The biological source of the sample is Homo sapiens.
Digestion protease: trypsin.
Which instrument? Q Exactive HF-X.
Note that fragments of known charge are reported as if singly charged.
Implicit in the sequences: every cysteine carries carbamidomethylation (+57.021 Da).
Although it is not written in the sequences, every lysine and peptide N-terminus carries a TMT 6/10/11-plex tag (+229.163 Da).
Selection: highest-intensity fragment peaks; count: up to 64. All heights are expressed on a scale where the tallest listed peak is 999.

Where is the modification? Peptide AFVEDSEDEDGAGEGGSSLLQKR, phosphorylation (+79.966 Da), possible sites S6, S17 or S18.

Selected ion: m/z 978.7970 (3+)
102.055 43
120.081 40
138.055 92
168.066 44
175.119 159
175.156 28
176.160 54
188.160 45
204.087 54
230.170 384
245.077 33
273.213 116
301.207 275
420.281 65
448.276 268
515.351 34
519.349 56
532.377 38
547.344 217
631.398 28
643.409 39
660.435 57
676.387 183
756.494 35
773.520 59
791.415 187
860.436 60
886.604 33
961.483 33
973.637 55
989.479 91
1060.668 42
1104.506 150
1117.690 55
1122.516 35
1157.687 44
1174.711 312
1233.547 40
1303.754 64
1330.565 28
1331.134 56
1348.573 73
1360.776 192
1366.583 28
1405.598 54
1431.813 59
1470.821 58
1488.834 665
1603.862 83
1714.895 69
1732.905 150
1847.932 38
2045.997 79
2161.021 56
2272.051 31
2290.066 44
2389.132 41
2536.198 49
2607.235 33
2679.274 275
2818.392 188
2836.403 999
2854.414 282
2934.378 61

The site is S6, that is, AFVEDS[Phospho]EDEDGAGEGGSSLLQKR. y9 at 1174.711, y11 at 1360.776 and y13 at 1488.834 will fit S6 but will not fit S17. The fragment evidence, y9 at 1174.711, y11 at 1360.776 and y13 at 1488.834, agrees with S6 but not with S18.

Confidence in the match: 99%
Peak annotations: {"y13": 1488.834, "cleaved tag": 230.170, "y9": 1174.711, "b1": 301.207, "b2": 448.276, "b3": 547.344, "y11": 1360.776, "b5": 791.415, "b4": 676.387, "y1": 175.119, "b8-H3PO4": 1104.506, "y15": 1732.905, "a1": 273.213, "b7-H3PO4": 989.479, "y14": 1603.862, "y18-H3PO4": 2045.997, "b10-H3PO4": 1348.573, "y15-H2O": 1714.895, "a2": 420.281, "y10": 1303.754, "prec": 2934.378, "b6-H3PO4": 860.436, "y4": 773.520, "y12": 1431.813, "y13-H2O": 1470.821, "y3": 660.435, "a3": 519.349, "y19-H3PO4": 2161.021, "y6": 973.637, "y8": 1117.690, "b11-H3PO4": 1405.598, "y22-H3PO4": 2536.198, "y9-NH3": 1157.687, "y20-H3PO4": 2290.066, "immonium E": 102.055, "y7": 1060.668, "y21-H3PO4": 2389.132, "b9-H3PO4": 1233.547, "immonium F": 120.081, "y3-NH3": 643.409, "y16": 1847.932, "y2": 532.377, "y4-NH3": 756.494, "y2-NH3": 515.351, "internal ED": 245.077, "y5": 886.604}